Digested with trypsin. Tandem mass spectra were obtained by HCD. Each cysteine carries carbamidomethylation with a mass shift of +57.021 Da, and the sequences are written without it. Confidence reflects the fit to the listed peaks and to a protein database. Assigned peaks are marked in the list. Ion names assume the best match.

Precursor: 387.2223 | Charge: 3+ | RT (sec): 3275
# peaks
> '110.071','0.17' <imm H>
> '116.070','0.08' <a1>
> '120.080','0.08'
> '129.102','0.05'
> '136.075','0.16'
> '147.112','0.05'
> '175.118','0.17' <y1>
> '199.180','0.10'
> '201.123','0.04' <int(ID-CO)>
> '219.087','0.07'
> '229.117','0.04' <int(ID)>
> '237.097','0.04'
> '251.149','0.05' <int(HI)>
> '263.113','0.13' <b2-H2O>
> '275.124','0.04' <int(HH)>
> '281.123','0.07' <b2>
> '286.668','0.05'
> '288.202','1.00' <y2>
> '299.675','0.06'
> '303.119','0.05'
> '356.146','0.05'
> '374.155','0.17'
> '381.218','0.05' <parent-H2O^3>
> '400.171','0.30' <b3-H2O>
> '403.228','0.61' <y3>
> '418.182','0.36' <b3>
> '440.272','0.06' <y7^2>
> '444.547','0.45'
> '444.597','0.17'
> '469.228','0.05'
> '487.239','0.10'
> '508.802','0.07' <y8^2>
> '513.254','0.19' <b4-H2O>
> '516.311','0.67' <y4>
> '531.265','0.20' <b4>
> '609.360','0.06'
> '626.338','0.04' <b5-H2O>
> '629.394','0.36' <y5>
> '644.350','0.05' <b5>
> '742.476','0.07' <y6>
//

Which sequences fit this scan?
{"(ac)-THHILIDLR": "99%"}